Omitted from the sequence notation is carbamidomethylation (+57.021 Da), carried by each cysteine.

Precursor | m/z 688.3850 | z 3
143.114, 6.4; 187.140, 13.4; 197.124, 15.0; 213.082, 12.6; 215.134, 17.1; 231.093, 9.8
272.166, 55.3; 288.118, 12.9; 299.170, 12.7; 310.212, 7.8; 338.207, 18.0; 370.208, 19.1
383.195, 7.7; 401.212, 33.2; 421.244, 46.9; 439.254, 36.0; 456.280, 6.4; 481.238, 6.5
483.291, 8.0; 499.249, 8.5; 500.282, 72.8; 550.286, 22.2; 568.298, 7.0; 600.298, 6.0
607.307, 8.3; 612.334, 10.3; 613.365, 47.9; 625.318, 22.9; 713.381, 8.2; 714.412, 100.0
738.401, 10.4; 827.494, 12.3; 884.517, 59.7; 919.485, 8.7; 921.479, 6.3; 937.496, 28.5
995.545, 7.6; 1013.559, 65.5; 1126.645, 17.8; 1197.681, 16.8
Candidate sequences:
- [Gln->pyro-Glu]-QLLTEGLQAIEGITLVEPR - 0.99
Modified residues: cyclisation to pyroglutamate on the N-terminus
Chemical formula: C92H155N23O30
Mass error: +1.0 ppm
Intensity explained: 78%
Bonds covered: 14 of 18
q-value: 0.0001
Neutral mass: 2062.133 Da
Order not fixed by the main ion series: Q1-L3, E17-R19
Fragment ions: {"int(TEG)": 288.118, "int(GLQ)": 299.170, "a3": 310.212, "b3": 338.207, "int(GLQA)": 370.208, "y3": 401.212, "b4-H2O": 421.244, "b4": 439.254, "y4": 500.282, "b5-H2O": 550.286, "b5": 568.298, "b6-H2O": 607.307, "y5": 613.365, "b6": 625.318, "y6": 714.412, "b7": 738.401, "y7": 827.494, "y8": 884.517, "b9-H2O": 919.485, "b9": 937.496, "y9-H2O": 995.545, "y9": 1013.559, "y10": 1126.645, "y11": 1197.681}

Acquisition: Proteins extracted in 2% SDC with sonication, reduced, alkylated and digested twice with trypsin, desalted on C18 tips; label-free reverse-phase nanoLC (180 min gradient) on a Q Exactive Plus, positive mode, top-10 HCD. Proteins were cut into peptides with trypsin. Ion dissociation was performed by HCD.